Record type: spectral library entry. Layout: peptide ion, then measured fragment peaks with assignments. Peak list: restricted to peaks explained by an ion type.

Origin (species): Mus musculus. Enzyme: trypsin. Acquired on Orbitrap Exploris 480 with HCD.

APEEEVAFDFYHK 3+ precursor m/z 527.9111
Mz 110.071 Int 57 (imm H) | Mz 120.081 Int 100 (imm F)
Mz 129.102 Int 84 (y1-18) | Mz 130.086 Int 21 (y1-17)
Mz 136.076 Int 35 (imm Y) | Mz 141.101 Int 13 (a2)
Mz 147.113 Int 33 (y1) | Mz 169.098 Int 8 (b2)
Mz 266.161 Int 13 (y2-18) | Mz 284.170 Int 24 (y2)
Mz 356.146 Int 12 (PEE internal) | Mz 447.236 Int 8 (y3)
Mz 485.185 Int 23 (PEEE internal) | Mz 556.221 Int 15 (b5)
Mz 584.258 Int 9 (PEEEV internal) | Mz 594.293 Int 16 (y4)
Mz 655.293 Int 9 (b6) | Mz 709.329 Int 22 (y5)
Mz 856.401 Int 12 (y6) | Mz 927.437 Int 13 (y7)
Match confidence: near certain, 99%

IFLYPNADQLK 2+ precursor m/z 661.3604
Mz 120.081 Int 86 (imm F) | Mz 129.102 Int 46 (y1-18)
Mz 130.086 Int 10 (y1-17) | Mz 136.076 Int 57 (imm Y)
Mz 147.113 Int 22 (y1) | Mz 233.164 Int 82 (a2)
Mz 261.159 Int 100 (b2) | Mz 283.140 Int 8 (PNA internal)
Mz 374.242 Int 15 (b3) | Mz 393.211 Int 11 (y7(2+))
Mz 398.167 Int 14 (PNAD internal) | Mz 526.224 Int 11 (PNADQ internal)
Mz 574.320 Int 11 (y5) | Mz 639.311 Int 10 (PNADQL internal)
Mz 688.367 Int 10 (y6) | Mz 785.415 Int 83 (y7)
Mz 948.480 Int 24 (y8) | Mz 1061.558 Int 14 (y9)
Mz 1208.637 Int 8 (y10)
Match confidence: near certain, 99%